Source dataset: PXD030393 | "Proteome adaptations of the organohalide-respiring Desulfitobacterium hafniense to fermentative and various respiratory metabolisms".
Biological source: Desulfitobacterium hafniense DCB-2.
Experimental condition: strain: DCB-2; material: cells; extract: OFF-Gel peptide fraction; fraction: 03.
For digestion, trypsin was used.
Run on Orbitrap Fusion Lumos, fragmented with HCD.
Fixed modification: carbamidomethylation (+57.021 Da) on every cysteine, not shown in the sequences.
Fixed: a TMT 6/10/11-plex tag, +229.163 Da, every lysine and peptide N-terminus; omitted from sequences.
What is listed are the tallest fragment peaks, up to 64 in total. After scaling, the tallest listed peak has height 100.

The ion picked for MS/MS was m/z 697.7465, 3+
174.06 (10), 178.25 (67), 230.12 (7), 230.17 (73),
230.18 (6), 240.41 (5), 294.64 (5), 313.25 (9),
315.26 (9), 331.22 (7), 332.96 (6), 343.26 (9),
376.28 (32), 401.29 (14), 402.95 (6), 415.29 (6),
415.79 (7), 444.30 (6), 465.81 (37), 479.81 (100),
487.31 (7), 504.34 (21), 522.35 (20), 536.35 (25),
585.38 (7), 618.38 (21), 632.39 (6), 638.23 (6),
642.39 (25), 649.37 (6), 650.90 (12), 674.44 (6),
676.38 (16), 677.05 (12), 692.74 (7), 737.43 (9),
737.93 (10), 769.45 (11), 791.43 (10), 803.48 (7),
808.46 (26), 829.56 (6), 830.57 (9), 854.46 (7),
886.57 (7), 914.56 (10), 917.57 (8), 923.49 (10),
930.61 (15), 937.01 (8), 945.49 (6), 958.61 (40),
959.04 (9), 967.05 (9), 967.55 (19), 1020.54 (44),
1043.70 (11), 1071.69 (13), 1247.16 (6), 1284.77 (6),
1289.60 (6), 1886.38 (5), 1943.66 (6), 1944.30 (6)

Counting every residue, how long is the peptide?
11 residues in total.

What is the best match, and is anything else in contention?
LKEEIPDW(+3.99)NQK
Probability: 90%

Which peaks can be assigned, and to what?
479.81 = b4++ | 230.17 = intact tag | 1020.54 = y6 | 958.61 = b4 | 376.28 = y1 | 808.46 = y4 | 536.35 = b5++ | 642.39 = b7++ | 504.34 = y2 | 618.38 = y3 | 930.61 = a4 | 1071.69 = b5 | 1043.70 = a5 | 923.49 = y5 | 791.43 = y4-NH3 | 737.93 = b8++ isotope | 343.26 = b1 | 315.26 = a1 | 737.43 = b8++ | 487.31 = y2-NH3 | 415.29 = b3++ | 829.56 = b3

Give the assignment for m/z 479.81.
Peak m/z 479.81 -> b4++: the first 4 residues (LKEE), charge 2+.

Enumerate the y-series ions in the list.
y1, y2, y3, y4, y5 and y6.